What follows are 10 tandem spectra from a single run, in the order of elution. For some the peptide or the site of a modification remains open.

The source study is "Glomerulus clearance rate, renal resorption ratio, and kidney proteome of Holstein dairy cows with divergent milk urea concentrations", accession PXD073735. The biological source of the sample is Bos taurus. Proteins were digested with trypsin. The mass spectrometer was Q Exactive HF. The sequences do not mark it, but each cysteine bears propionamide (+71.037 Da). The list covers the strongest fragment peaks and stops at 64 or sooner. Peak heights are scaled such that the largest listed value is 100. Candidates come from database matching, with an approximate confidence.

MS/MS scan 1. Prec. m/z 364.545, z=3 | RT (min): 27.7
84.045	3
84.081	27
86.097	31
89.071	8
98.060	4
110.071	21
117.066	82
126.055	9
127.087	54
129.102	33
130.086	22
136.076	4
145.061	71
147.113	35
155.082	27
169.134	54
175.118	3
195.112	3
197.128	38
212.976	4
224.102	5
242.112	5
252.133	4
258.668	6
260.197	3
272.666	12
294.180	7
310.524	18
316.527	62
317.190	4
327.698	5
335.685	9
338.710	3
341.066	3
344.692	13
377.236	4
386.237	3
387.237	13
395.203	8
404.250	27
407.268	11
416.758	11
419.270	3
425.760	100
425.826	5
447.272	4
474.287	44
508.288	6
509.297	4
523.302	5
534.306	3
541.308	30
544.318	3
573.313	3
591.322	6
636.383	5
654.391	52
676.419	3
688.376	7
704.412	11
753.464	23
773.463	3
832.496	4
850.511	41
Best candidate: SGPPVIHSGIK - 99%
Modifications: none | Calculated mass: 1090.6135 Da | Explained intensity: 87% | Backbone bonds with an ion: 8 of 10
Fragment matches:
147.113	y1
260.197	y2
404.250	y4
541.308	y5
654.391	y6
327.698	y6^2
753.464	y7
377.236	y7^2
850.511	y8
425.760	y8^2
474.287	y9^2
316.527	y9^3
145.061	b2
242.112	b3
688.376	b7
344.692	b7^2
129.102	y1-H2O
130.086	y1-NH3
386.237	y4-H2O
523.302	y5-H2O
636.383	y6-H2O
832.496	y8-H2O
416.758	y8-H2O^2
224.102	b3-H2O
335.685	b7-H2O^2
117.066	a2
127.087	GP-CO internal
155.082	GP internal
169.134	PV-CO internal
195.112	PP internal
197.128	PV internal
252.133	GPP internal
294.180	PPV internal
395.203	IHSG internal
447.272	PVIH internal
534.306	PVIHS internal
591.322	PVIHSG internal
84.081	imm(K-NH3)
86.097	imm(L/I)
110.071	imm(H)

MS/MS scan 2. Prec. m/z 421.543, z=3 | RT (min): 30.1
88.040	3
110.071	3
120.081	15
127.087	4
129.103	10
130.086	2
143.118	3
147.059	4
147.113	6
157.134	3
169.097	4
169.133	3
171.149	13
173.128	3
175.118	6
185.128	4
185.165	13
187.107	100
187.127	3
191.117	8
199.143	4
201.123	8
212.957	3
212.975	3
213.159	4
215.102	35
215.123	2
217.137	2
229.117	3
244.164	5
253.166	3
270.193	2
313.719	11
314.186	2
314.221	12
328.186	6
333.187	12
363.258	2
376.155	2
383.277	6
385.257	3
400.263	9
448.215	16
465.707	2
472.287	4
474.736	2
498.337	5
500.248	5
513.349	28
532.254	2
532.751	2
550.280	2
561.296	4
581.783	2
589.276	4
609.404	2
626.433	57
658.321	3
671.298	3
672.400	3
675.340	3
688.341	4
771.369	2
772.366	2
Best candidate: VIGSGCNLDSAR - 90%
Modifications: only the fixed ones | Calculated mass: 1261.6085 Da | Explained intensity: 12% | Backbone bonds with an ion: 6 of 11
Fragment matches:
175.118	y1
333.187	y3
448.215	y4
561.296	y5
675.340	y6
213.159	b2
185.165	a2
88.040	imm(D)

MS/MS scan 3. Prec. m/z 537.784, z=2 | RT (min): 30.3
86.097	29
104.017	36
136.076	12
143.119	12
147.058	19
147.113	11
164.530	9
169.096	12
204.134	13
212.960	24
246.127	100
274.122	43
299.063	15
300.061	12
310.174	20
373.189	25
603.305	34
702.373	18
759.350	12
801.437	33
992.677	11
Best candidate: CVVVGDGAVGK - 99%
Modifications: only the fixed ones | Calculated mass: 1073.5539 Da | Explained intensity: 59% | Backbone bonds with an ion: 5 of 10
Fragment matches:
147.113	y1
204.134	y2
603.305	y7
702.373	y8
801.437	y9
274.122	b2
373.189	b3
147.058	a1
246.127	a2

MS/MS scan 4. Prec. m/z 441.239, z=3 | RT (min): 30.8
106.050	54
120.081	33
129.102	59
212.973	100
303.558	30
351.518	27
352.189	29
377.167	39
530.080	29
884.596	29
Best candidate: KLYPSVEKPSSS - 60%
Fragment matches:
106.050	y1
377.167	y4

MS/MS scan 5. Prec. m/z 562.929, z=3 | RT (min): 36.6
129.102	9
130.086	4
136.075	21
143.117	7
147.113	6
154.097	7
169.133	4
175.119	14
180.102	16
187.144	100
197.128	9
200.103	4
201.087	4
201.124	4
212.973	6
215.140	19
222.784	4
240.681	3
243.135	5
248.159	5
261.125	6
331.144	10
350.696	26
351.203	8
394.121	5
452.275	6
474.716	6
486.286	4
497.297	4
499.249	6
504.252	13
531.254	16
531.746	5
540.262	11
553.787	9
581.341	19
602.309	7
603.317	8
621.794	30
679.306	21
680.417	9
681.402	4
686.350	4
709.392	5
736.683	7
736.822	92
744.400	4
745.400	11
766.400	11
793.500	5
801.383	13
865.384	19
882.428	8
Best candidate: TIDDYYTDASPNRR - 90%
Modifications: none | Calculated mass: 1685.7645 Da | Explained intensity: 56% | Backbone bonds with an ion: 6 of 13
Fragment matches:
175.119	y1
350.696	y6^2
540.262	y9^2
621.794	y10^2
679.306	y11^2
736.822	y12^2
215.140	b2
531.254	y9-H2O^2
531.746	y9-NH3^2
197.128	b2-H2O
187.144	a2
394.121	DDY internal
136.075	imm(Y)

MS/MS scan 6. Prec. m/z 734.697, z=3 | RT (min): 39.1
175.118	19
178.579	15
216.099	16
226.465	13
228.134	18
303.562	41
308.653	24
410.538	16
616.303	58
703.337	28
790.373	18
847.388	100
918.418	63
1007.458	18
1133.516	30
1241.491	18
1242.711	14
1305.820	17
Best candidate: GLVQAGTGQGSLSQAGSSPTQDR - 90%
Modifications: none | Calculated mass: 2201.0673 Da | Explained intensity: 71% | Backbone bonds with an ion: 7 of 22
Fragment matches:
175.118	y1
616.303	y5
308.653	y5^2
703.337	y6
790.373	y7
847.388	y8
918.418	y9
1133.516	y11
216.099	SQ internal
228.134	VQ internal

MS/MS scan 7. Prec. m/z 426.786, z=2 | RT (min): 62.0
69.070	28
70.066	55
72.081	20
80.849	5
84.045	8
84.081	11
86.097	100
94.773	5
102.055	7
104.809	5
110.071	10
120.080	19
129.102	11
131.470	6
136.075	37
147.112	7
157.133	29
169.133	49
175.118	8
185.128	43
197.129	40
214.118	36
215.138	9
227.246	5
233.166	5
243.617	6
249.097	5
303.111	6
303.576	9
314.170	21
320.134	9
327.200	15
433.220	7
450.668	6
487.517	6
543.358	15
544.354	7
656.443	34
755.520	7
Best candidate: PVLAALLR - 95%
Modifications: none | Calculated mass: 851.5593 Da | Explained intensity: 55% | Backbone bonds with an ion: 3 of 7
Fragment matches:
175.118	y1
543.358	y5
656.443	y6
197.129	b2
169.133	a2
157.133	LA-CO internal
185.128	LA internal
70.066	imm(P)
72.081	imm(V)
86.097	imm(L/I)

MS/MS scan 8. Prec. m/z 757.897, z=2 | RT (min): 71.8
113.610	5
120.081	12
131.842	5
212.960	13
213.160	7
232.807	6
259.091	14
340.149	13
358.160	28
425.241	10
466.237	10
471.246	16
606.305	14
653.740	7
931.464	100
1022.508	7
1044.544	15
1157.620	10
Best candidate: EEVLLPLDNPYGR - 90%
Modifications: none | Calculated mass: 1513.7777 Da | Explained intensity: 78% | Backbone bonds with an ion: 5 of 12
Fragment matches:
606.305	y5
931.464	y8
466.237	y8^2
1044.544	y9
1157.620	y10
259.091	b2
358.160	b3
471.246	b4
340.149	b3-H2O
213.160	VL internal

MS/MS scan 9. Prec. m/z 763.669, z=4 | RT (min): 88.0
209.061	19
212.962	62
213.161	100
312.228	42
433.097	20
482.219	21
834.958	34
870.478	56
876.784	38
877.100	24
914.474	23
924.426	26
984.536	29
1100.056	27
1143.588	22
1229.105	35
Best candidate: VLVIGLGNSGCDIASELSHIAEKVIISSR - 90%
Modifications: only the fixed ones | Calculated mass: 3050.6434 Da | Explained intensity: 60% | Backbone bonds with an ion: 8 of 28
Fragment matches:
834.958	y15^2
870.478	y16^2
984.536	y18^2
1100.056	y20^2
1143.588	y21^2
1229.105	y23^2
213.161	b2
312.228	b3

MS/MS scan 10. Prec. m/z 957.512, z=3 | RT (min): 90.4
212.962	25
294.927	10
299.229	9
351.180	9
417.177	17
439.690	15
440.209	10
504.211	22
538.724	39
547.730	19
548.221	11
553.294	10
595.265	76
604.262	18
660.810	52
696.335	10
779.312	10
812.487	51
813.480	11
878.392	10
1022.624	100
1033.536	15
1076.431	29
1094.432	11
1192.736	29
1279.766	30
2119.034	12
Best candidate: QM(ox)M(ox)ENLVESILASLSGLPIPNEVLLK - 90%
Modifications: oxidation on M2 and oxidation on M3 | Calculated mass: 2869.5181 Da | Explained intensity: 44% | Backbone bonds with an ion: 7 of 25
Fragment matches:
812.487	y7
1022.624	y9
1192.736	y11
1279.766	y12
779.312	b6
878.392	b7
1094.432	b9
1076.431	b9-H2O
504.211	M(ox)ENL internal